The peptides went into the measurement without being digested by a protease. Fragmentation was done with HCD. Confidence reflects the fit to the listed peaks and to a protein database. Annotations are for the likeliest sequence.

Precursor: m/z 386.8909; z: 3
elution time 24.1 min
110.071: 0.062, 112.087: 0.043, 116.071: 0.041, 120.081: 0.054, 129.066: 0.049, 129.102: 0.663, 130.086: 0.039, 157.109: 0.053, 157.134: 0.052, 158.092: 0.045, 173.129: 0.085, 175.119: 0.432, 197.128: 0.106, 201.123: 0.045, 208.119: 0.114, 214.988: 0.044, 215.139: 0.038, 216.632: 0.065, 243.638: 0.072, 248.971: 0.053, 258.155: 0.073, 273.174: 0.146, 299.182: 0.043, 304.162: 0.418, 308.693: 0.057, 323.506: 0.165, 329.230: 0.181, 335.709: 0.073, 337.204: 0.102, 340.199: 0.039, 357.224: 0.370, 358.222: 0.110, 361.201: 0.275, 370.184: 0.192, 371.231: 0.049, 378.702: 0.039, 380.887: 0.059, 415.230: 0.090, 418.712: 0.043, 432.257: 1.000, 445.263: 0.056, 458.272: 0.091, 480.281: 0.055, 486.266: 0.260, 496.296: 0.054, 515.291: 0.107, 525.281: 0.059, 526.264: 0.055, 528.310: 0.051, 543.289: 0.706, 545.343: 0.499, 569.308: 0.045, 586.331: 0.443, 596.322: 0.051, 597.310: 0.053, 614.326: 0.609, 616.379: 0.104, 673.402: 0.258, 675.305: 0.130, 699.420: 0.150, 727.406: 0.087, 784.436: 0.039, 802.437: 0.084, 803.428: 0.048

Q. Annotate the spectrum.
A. 175.119 (y1 +R), 304.162 (y2 +E), 432.257 (y3 +K), 216.632 (y3++), 545.343 (y4 +L), 273.174 (y4++), 616.379 (y5 +A), 308.693 (y5++), 673.402 (y6 +G), 337.204 (y6++), 802.437 (y7 +E), 258.155 (b2 +RT), 357.224 (b3 +V), 486.266 (b4 +E), 243.638 (b4++), 543.289 (b5 +G), 614.326 (b6 +A), 727.406 (b7 +L), 157.109 (y1-H2O), 158.092 (y1-NH3), 415.230 (y3-NH3), 208.119 (y3-NH3++), 528.310 (y4-NH3), 784.436 (y7-H2O), 340.199 (b3-NH3), 525.281 (b5-H2O), 526.264 (b5-NH3), 596.322 (b6-H2O), 329.230 (a3), 458.272 (a4), 515.291 (a5), 586.331 (a6), 699.420 (a7), 380.887 (p-H2O+++), 129.066 (internal GA), 173.129 (internal TV-CO), 201.123 (internal TV), 371.231 (internal LKE), 112.087 (imm(R-NH3))

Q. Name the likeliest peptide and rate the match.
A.
1. RTVEGALKER, 99%

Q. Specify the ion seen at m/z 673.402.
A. At m/z 673.402 the ion is y6, which denotes the last 6 residues (GALKER), charge 1+.